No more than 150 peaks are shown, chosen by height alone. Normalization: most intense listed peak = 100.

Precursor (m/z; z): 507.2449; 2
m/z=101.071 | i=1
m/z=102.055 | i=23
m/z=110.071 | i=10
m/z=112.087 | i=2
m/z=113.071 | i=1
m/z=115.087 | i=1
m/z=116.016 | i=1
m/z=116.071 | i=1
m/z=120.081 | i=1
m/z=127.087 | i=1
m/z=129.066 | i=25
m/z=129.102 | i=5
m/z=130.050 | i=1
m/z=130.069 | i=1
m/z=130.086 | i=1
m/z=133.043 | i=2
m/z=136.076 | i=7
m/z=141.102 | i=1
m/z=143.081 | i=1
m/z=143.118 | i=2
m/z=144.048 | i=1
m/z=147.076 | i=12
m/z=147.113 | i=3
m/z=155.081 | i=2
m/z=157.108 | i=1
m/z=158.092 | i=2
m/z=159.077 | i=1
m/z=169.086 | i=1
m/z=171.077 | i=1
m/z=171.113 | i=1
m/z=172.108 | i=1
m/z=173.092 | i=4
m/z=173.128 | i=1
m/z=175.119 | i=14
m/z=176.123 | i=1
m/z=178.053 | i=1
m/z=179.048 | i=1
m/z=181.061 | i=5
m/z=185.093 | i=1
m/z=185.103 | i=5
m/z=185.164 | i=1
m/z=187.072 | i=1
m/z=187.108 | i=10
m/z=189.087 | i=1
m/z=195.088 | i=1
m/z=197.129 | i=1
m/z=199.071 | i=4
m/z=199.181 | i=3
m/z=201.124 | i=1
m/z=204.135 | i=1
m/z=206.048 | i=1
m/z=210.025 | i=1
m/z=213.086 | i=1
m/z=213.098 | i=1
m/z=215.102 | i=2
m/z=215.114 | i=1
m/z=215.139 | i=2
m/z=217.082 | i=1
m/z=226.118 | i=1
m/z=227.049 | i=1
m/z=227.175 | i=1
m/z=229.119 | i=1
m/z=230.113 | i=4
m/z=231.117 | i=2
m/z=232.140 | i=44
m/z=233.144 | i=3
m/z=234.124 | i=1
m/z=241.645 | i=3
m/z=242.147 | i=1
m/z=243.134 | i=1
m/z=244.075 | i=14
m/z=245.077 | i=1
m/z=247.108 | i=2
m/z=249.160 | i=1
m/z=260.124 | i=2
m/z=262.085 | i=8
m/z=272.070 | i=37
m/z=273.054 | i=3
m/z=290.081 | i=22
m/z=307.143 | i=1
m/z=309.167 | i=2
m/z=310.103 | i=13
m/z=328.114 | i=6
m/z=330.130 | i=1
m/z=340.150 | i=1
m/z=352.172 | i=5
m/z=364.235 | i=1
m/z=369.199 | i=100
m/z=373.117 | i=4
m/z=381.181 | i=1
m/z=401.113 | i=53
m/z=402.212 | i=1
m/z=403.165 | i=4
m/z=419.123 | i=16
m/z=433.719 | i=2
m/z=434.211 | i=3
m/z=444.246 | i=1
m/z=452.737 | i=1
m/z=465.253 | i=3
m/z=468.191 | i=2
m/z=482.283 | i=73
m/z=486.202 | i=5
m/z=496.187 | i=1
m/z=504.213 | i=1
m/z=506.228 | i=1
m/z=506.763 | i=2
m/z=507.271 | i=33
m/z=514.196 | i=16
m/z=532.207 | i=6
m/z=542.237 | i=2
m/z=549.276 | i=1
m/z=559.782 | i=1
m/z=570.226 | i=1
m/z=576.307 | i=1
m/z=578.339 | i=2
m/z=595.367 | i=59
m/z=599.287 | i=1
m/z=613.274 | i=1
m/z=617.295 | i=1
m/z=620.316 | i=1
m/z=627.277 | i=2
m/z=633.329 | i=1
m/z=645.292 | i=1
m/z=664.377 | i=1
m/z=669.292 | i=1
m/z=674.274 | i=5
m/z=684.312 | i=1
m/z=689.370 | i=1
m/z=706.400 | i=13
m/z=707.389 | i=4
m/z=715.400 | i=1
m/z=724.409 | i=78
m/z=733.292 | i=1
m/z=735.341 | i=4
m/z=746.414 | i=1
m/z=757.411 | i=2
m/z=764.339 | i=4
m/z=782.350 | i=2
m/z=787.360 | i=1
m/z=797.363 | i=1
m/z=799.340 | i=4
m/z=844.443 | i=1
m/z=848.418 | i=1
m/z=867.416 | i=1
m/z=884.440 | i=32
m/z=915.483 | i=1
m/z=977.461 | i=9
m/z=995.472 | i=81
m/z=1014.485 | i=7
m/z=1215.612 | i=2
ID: EC(+57.02)ELIHGR
Probability correct: 99%
Formula: C41H68N14O14S
Calculated monoisotopic mass: 1012.4760 Da
Bond coverage: 7 of 7
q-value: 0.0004
Measured neutral mass: 1012.475 Da
Interpreted peaks: y3+ = 369.199, y6+ = 724.409, y4+ = 482.283, y5+ = 595.367, b3-H2O+ = 401.113, y2+ = 232.140, b2-H2O+ = 272.070, y7+ = 884.440, a1+ = 102.055, b2+ = 290.081, b4-H2O+ = 514.196, b3+ = 419.123, y1+ = 175.119, y6-H2O+ = 706.400, imm H = 110.071, a2+ = 262.085, b4+ = 532.207, y3-NH3+ = 352.172, b6-H2O+ = 764.339, int C(+57.02)EL = 403.165, y6-NH3+ = 707.389, y4++ = 241.645, y7-NH3++ = 434.211, y2+ isotope = 233.144, y4-NH3+ = 465.253, int LI-CO = 199.181, y5-NH3+ = 578.339, imm C(cam) = 133.043, b5-H2O+ = 627.277, imm R-NH3 = 112.087, y1-NH3+ = 158.092, int EL-CO = 215.139, b6+ = 782.350, y7-H2O++ = 433.719, b5+ = 645.292, int EL = 243.134, a4+ = 504.213, y4++ isotope = 242.147, int HG = 195.088, int LI = 227.175, y2-NH3+ = 215.114, a5+ = 617.295, y1+ isotope = 176.123, int LIH = 364.235, y7-NH3+ = 867.416, y1-H2O+ = 157.108

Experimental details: In terms of species, the sample is from Nicotiana benthamiana. Sample conditions: material: leaf nuclear fractions and isolated Cajal bodies; extract: fluorescence-activated sorted nuclei and particles, crosslink reversed; method: label-free, Orbitrap Exploris 480, top20 HCD; pooled peak list. Proteolysis: trypsin. The software merged each recognised isotope cluster into one peak at charge 1.